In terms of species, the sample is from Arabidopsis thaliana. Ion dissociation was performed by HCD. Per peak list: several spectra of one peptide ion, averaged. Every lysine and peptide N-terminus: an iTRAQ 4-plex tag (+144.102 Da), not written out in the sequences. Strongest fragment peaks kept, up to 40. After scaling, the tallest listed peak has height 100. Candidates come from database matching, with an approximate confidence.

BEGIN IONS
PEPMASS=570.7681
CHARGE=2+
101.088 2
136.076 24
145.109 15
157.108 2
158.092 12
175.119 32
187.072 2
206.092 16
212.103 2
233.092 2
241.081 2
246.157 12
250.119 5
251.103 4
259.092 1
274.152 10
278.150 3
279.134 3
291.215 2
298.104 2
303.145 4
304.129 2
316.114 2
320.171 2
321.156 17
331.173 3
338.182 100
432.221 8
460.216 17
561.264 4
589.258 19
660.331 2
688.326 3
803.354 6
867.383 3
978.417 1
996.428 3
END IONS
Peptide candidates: {"EGEEVDYR": "near certain, 99%"}
Formula: C45[13C]3H73N12[15N]O19
Cleavages seen: 7 of 7
From protein: 4-hydroxy-3-methylbut-2-en-1-yl diphosphate synthase (ferredoxin), chloroplastic (ISPG, F4K0E8)
Protein positions: 398-405
Species: Arabidopsis thaliana
Ions assigned:
175.119,y1
338.182,y2
867.383,y7
274.152,b1
331.173,b2
460.216,b3
589.258,b4
688.326,b5
803.354,b6
157.108,y1-H2O
158.092,y1-NH3
320.171,y2-H2O
321.156,y2-NH3
246.157,a1
432.221,a3
561.264,a4
660.331,a5
187.072,GE internal
241.081,EE-H2O internal
259.092,EE internal
298.104,GEE-H2O internal
316.114,GEE internal
136.076,imm Y
145.109,cleaved tag